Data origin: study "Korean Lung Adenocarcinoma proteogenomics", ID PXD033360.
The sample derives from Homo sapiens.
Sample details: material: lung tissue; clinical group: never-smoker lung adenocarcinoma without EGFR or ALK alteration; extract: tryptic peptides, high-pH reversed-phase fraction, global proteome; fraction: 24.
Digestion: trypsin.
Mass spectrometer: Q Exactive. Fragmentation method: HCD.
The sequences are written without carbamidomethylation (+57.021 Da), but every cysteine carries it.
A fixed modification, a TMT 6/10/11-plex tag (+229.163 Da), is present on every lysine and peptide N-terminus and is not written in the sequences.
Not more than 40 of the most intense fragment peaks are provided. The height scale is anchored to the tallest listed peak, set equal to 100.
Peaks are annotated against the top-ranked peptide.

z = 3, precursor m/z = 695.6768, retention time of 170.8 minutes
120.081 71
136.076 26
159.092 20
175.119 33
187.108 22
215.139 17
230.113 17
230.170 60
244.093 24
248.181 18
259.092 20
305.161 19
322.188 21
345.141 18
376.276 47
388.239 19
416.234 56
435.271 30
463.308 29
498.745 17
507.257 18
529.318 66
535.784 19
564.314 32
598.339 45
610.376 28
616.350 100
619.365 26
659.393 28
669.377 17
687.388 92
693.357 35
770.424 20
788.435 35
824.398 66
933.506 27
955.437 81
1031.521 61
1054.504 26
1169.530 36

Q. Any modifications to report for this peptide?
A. None to report.

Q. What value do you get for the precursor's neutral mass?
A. Applying (m/z − 1.00728) × 3 yields 2084.009 Da.

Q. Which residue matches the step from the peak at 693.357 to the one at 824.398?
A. The spacing comes out at 131.041. That corresponds to methionine (M), residue mass 131.040.

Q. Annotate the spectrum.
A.
y1+ +R	175.119
y2+ +F	322.188
y3+ +I	435.271
y4+ +E	564.314
y5+ +E	693.357
y6+ +M	824.398
y7+ +M	955.437
y8+ +V	1054.504
y9+ +D	1169.530
b2+ +GE	416.234
b3+ +I	529.318
b4+ +S	616.350
b5+ +A	687.388
b6+ +T	788.435
b8+ +QD	1031.521
y2-NH3+	305.161
b4-H2O+	598.339
b5-H2O+	669.377
b6-H2O+	770.424
a2+	388.239
a5+	659.393
internal-TQ	230.113
internal-QD	244.093
internal-EE	259.092
internal-TQD	345.141
imm. F	120.081
tag ion	230.170

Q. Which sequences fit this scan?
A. GEISATQDVMMEEIFR
Probability correct: 0.99

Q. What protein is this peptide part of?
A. Bleomycin hydrolase (BLMH, Q13867), residues 203 to 218.

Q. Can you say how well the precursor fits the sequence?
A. theoretical_mz=695.6780; error=-1.7 ppm.

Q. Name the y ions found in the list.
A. y1, y2, y3, y4, y5, y6, y7, y8 and y9.